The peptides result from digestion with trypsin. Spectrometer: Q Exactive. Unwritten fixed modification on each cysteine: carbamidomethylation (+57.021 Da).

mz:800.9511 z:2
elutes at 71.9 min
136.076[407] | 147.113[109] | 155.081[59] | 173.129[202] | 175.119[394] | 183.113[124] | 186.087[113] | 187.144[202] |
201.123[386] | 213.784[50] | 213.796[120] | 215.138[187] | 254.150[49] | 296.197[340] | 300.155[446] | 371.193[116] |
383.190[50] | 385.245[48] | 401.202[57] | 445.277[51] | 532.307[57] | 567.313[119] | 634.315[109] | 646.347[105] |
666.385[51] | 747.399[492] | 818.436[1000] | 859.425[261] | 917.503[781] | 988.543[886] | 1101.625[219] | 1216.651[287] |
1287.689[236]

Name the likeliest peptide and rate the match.
VTIADLAVATNSGQIK - high

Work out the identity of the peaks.
147.113 is y1, 445.277 is y4, 532.307 is y5, 646.347 is y6, 747.399 is y7, 818.436 is y8, 917.503 is y9, 988.543 is y10, 1101.625 is y11, 1216.651 is y12, 1287.689 is y13, 201.123 is b2, 385.245 is b4, 183.113 is b2-H2O, 296.197 is b3-H2O, 666.385 is b7-H2O, 173.129 is a2, 186.087 is internal-GQ, 187.144 is internal-TI-CO, 215.138 is internal-TI, 300.155 is internal-IAD, 371.193 is internal-ADLA, 401.202 is internal-TIAD

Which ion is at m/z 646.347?
You are looking at y6 at m/z 646.347, which corresponds to the last 6 residues (NSGQIK), charge 1+.

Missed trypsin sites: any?
None.

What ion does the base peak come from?
Peak at m/z 818.436, assigned y8: the last 8 residues (ATNSGQIK), charge 1+.